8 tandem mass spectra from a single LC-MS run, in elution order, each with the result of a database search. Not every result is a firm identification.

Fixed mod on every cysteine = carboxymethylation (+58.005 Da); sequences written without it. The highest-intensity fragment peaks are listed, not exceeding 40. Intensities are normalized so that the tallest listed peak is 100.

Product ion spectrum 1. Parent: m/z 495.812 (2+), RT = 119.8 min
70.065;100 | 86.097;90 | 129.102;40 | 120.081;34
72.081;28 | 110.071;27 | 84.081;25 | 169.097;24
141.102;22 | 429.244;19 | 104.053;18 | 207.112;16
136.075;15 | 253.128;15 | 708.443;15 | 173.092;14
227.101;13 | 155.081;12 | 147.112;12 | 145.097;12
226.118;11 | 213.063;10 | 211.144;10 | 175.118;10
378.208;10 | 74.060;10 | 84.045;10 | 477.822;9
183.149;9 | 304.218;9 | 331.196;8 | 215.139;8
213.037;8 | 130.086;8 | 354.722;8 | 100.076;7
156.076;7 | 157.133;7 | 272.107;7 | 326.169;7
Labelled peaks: {"imm P": 70.065, "imm T": 74.060, "imm K-NH3": 84.081, "imm L/I": 86.097, "imm H": 110.071, "y1-H2O": 129.102, "y1-NH3": 130.086, "y1": 147.112, "a2": 183.149, "b2": 211.144, "y6++": 354.722, "y6": 708.443}
Possible sequences:
* IPAPLIHTK with an M+1 precursor (prob. 30%)
* other (prob. 70%)

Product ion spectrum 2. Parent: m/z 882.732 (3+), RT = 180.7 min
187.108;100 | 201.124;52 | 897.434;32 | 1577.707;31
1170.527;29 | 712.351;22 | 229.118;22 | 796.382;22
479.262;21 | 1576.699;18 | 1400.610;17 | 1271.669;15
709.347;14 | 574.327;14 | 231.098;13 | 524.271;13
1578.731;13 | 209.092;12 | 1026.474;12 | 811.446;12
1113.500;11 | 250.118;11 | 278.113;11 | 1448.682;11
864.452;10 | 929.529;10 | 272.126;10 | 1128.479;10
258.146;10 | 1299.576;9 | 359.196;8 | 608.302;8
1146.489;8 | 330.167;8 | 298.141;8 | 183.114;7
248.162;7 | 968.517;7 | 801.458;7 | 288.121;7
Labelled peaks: {"a2": 201.124, "b2": 229.118, "int TE": 231.098, "y2-NH3": 258.146, "int TEG": 288.121, "b3": 330.167, "y4": 479.262, "y5": 608.302, "y6": 709.347, "y7": 796.382, "y8": 897.434, "y9": 1026.474, "y10": 1113.500, "b12-H2O": 1128.479, "b12": 1146.489, "y11": 1170.527, "y12": 1299.576, "y13": 1400.610}
Possible sequences:
* DITGGSEEQGATVTEGSETSTEGFQK with an M+1 precursor (prob. 99%)
Calculated monoisotopic mass: 2644.1624 Da
Order not fixed by the main ion series: D1-I2, G4-T12, G23-K26

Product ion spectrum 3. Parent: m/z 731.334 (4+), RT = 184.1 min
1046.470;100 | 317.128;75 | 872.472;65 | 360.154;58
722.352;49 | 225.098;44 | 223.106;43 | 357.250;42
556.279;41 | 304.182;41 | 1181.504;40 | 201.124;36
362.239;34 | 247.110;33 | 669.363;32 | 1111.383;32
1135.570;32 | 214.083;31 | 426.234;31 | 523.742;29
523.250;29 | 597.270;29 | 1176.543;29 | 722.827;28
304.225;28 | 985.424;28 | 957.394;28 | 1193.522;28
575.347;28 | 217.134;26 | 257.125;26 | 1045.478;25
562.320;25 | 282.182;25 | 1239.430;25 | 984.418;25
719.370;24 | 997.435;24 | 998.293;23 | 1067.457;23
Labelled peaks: {"int GQA": 257.125, "b3": 317.128, "int PFD": 360.154, "y3": 362.239, "y9++": 523.742, "y10++": 597.270, "y6": 719.370, "y18++": 1045.478, "y9": 1046.470, "y10": 1193.522}
Possible sequences:
* MGQAGSTISNSHAQPFDFPDDNQN[+0.9840]SKK (prob. 45%)
* MGQAGSTISNSHAQPFDFPDDN[+0.9840]QNSKK (prob. 15%)
* other (prob. 40%)
Too few site-determining ions to place the modification firmly.

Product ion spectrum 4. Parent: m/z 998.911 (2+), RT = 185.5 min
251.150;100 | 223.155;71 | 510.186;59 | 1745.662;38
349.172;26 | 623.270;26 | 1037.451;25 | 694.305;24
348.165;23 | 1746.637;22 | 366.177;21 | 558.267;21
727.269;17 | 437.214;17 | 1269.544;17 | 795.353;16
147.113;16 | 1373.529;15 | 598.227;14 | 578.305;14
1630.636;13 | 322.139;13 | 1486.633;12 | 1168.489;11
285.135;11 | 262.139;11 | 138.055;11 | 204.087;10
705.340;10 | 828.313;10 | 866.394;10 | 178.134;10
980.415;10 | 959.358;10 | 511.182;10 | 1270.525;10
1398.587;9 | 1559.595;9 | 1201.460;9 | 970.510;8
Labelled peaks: {"y1": 147.113, "a2": 223.155, "b2": 251.150, "y2": 262.139, "b3-H2O": 348.165, "y3": 349.172, "b3": 366.177, "b4": 437.214, "y4": 510.186, "b5": 598.227, "y5": 623.270, "y6": 694.305, "b6": 727.269, "y7": 795.353, "b7": 828.313, "y8": 866.394, "b8": 959.358, "y10": 1037.451, "y11": 1168.489, "b11": 1201.460, "y12": 1269.544, "y13": 1398.587, "b14": 1486.633, "y14": 1559.595, "y15": 1630.636, "y16": 1745.662}
Possible sequences:
* HLDACETMGNATAICSDK with an M+1 precursor (prob. 99%)
Calculated monoisotopic mass: 1994.8020 Da
Order not fixed by the main ion series: H1-L2, G9-N10

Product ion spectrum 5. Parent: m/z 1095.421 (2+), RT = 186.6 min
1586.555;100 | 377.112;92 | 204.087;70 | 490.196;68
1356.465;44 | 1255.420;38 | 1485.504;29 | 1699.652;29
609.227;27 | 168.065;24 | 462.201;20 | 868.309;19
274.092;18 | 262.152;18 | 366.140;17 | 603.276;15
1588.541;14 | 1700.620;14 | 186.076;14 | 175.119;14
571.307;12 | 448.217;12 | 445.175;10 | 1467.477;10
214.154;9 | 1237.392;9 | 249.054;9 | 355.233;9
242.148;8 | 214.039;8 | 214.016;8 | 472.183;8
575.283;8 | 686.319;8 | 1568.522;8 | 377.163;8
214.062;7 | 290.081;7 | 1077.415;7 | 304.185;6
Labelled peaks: {"y1": 175.119, "int QL-CO": 214.154, "int QL": 242.148, "b2": 249.054, "y2": 262.152, "int CQ": 290.081, "int QLI": 355.233, "b3": 377.112, "y4": 448.217, "a4": 462.201, "b4-H2O": 472.183, "b4": 490.196, "a5": 575.283, "b5": 603.276, "y5": 609.227, "b6-H2O": 686.319, "y8": 868.309, "b9-H2O": 1077.415, "y11": 1255.420, "y12": 1356.465, "y13": 1485.504, "y14": 1586.555, "y15": 1699.652}
Possible sequences:
* SCQLITETCPEGSDCGESR with an M+1 precursor (prob. 99%)
Calculated monoisotopic mass: 2187.8242 Da
Order not fixed by the main ion series: S1-C2, C9-E11, G12-D14, G16-E17

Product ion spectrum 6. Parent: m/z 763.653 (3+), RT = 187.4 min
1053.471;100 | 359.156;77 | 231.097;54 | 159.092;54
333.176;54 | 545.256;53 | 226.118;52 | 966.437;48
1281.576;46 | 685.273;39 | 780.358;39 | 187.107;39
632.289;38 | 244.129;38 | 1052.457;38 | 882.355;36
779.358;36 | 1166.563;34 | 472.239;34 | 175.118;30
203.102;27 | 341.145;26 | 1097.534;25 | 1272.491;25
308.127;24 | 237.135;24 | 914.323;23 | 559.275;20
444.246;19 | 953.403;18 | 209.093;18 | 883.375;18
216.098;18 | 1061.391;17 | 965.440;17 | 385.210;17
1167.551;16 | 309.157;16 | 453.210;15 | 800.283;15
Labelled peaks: {"a2": 203.102, "b2": 231.097, "y2": 308.127, "b5": 559.275, "y11++": 685.273, "y6": 800.283, "y7": 914.323, "y8": 1061.391, "y10": 1272.491}
Possible sequences:
* TELNTGSTDPPNFNTCTECK with an M+1 precursor (prob. 90%)
Calculated monoisotopic mass: 2286.9257 Da
Order not fixed by the main ion series: T1-E2, L3-T5, G6-D9, P11-N12, T15-E18, C19-K20

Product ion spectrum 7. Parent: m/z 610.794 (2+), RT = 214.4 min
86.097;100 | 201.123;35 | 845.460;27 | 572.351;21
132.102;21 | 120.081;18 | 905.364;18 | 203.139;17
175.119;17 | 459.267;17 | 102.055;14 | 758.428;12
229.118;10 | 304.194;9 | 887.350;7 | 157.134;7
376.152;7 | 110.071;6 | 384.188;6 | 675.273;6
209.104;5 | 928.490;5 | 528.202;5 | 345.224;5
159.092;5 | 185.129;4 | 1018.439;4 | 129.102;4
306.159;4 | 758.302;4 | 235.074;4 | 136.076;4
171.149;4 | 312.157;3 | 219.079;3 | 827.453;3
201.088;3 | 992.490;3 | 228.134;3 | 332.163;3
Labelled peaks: {"imm L/I": 86.097, "imm E": 102.055, "imm H": 110.071, "imm F": 120.081, "y1": 132.102, "y2-H2O": 185.129, "y2": 203.139, "b2": 209.104, "b5": 528.202, "b6": 675.273, "b7-H2O": 758.302, "b8-H2O": 887.350, "b8": 905.364, "b9": 1018.439}
Possible sequences:
* AHMGMFTELAI (prob. 99%)
Calculated monoisotopic mass: 1219.5730 Da
Order not fixed by the main ion series: A1-H2, M3-M5, T7-E8

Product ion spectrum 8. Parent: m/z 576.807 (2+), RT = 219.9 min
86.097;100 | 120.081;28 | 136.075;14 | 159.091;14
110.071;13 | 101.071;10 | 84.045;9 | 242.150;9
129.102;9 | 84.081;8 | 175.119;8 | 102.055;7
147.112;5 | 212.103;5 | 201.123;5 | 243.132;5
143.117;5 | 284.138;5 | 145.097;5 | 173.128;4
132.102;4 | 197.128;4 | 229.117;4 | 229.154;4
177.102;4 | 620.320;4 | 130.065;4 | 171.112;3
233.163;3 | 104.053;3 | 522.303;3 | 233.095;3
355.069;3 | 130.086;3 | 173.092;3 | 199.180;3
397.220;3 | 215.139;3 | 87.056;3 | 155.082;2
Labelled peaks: {"imm Q-NH3": 84.045, "imm L/I": 86.097, "imm N": 87.056, "imm Q": 101.071, "y1": 132.102, "a2": 143.117, "imm W": 159.091, "b2": 171.112, "y2-H2O": 242.150, "y2-NH3": 243.132}
Possible sequences:
* IGDPNPWLQI (prob. 30%)
* other (prob. 70%)

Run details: Organisms in this study: Callithrix jacchus and Mus musculus. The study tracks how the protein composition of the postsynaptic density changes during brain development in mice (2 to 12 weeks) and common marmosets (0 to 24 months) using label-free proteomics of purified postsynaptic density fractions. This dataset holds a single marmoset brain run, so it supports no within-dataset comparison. Postsynaptic density purified by differential and sucrose gradient centrifugation; reduction, carboxymethylation, desalting, trypsin digestion; nano-LC C18 250 min gradient on Q Exactive HF-X, positive mode, top-10 data-dependent acquisition, label-free quantification. Recorded for this sample: health: normal; time: adult; extract: postsynaptic density fraction. Protein digestion was performed with trypsin. Acquisition: HCD on Q Exactive HF-X.